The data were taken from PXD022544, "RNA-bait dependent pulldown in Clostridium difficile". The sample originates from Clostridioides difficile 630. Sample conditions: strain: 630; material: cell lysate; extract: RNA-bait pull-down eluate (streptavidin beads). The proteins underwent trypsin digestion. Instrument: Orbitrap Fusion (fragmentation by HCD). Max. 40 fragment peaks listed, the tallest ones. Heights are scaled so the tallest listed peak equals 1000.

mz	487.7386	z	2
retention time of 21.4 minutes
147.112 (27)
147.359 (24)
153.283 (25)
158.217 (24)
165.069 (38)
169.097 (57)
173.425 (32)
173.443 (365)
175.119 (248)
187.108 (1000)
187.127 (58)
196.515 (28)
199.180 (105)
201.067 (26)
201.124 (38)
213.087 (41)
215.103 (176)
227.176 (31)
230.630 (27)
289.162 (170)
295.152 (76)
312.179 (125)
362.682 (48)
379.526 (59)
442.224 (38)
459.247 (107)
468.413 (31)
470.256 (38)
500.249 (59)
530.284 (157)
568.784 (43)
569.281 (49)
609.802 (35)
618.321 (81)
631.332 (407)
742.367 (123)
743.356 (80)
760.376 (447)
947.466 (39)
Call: DVETAFHR
Probability correct: 99%
Mods: none; Chemical formula: C42H63N13O14; Calculated mass: 973.4617 Da; Precursor error: +0.9 ppm; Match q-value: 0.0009; Source protein: Carbon monoxide dehydrogenase (cooS, Q18CR1); Protein positions: 24-31; Measured neutral mass: 973.463 Da
Ions assigned:
175.119: y1
312.179: y2
459.247: y3
530.284: y4
631.332: y5
760.376: y6
215.103: b2
295.152: y2-NH3
442.224: y3-NH3
742.367: y6-H2O
187.108: a2